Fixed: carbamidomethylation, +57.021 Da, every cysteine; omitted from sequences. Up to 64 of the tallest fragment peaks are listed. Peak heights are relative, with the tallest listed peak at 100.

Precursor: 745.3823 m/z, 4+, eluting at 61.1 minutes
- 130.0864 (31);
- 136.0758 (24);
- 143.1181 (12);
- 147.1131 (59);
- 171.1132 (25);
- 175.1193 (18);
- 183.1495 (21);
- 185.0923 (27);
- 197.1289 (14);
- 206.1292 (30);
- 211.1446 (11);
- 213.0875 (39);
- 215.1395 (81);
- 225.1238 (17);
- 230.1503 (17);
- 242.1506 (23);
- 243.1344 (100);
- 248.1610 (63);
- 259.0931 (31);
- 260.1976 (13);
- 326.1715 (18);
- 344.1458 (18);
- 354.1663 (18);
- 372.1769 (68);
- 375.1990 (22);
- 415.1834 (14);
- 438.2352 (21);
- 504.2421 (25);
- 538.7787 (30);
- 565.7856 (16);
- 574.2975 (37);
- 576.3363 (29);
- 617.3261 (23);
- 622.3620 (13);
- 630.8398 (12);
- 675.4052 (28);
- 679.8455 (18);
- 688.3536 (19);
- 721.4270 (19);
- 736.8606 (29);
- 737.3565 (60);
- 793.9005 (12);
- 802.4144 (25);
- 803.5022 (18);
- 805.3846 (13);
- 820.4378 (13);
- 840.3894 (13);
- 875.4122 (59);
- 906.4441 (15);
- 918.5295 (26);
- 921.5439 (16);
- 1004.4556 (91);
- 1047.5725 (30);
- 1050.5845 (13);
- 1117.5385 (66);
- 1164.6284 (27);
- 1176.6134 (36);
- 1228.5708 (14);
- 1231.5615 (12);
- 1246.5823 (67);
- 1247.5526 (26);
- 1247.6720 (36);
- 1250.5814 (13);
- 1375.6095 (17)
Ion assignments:
147.11 → y1
248.16 → y2
576.34 → y5
675.41 → y6
803.50 → y7
918.53 → y8
1047.57 → y9
1176.61 → y10
171.11 → b1
242.15 → b2
820.44 → b7
538.78 → b9++
574.30 → b10++
630.84 → b11++
688.35 → b12++
802.41 → b14++
130.09 → y1-NH3
230.15 → y2-H2O
225.12 → b2-NH3
565.79 → b10-NH3++
679.85 → b12-NH3++
736.86 → b13-H2O++
737.36 → b13-NH3++
793.90 → b14-NH3++
143.12 → a1
344.15 → int. LDD
415.18 → int. ALDD
Best hit: [Acetyl]-KALQEAHQQALDDLQAEEDKVNTLTK, probability 0.99
Mods: acetylation on the N-terminus | Mass error: +0.3 ppm | Source protein: Myosin-7 (MYH7, P12883) | Protein positions: 997-1022 | Taxon: Homo sapiens | Observed mass: 2977.500 Da | Residues the ladder does not order: L3-H7, D13-L14, Q15-A16, N22-L24

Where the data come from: Sample: Homo sapiens. Sample details: clinical group: histologically normal; time: fetal; material: heart; extract: SDS-PAGE gel protein fractionation; method: gel fractionation, LTQ Orbitrap Velos; fraction: 06. The sample was digested using trypsin. Tandem mass spectra were obtained by HCD.